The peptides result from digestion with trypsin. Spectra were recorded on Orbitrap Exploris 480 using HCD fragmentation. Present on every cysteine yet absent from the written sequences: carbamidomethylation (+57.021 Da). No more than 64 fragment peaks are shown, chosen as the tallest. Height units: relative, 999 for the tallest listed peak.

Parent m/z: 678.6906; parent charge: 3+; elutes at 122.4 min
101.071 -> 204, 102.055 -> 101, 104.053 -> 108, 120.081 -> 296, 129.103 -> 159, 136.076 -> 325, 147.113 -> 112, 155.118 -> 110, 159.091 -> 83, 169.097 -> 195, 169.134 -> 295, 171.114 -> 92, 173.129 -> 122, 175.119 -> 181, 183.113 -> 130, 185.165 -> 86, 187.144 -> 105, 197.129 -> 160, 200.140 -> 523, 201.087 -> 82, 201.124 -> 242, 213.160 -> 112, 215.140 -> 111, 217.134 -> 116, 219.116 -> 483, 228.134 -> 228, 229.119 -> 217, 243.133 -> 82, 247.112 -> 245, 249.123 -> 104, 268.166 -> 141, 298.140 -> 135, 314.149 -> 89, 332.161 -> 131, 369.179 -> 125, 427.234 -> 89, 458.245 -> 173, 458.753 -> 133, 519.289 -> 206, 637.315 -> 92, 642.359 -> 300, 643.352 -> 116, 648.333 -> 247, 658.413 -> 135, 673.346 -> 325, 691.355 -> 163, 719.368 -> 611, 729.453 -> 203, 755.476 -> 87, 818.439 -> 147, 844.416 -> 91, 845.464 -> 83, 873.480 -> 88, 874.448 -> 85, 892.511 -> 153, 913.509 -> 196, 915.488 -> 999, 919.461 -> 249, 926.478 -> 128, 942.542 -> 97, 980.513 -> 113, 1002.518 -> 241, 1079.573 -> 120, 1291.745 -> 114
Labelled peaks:
  102.06 E immonium
  104.05 M immonium
  120.08 F immonium
  175.12 y1
  183.11 b2-64
  219.12 a2
  247.11 b2
  268.17 int. PVA
  314.15 int. PFS-18
  332.16 int. PFS
  427.23 b4-64
  458.25 y9^2
  519.29 y5
  648.33 y6
  673.35 b6-18
  691.36 b6
  719.37 y7
  818.44 y8
  915.49 y9
  919.46 b8
  1002.52 y10
Likeliest peptide: M(ox)VPFSILDLSPVAEGSSIR
Confidence in the match: likely
Other candidates: M(ox)VPFSILDLSPVAEGSTVR - long shot
Different peptides fit this precursor.
Observed mass: 2033.050 Da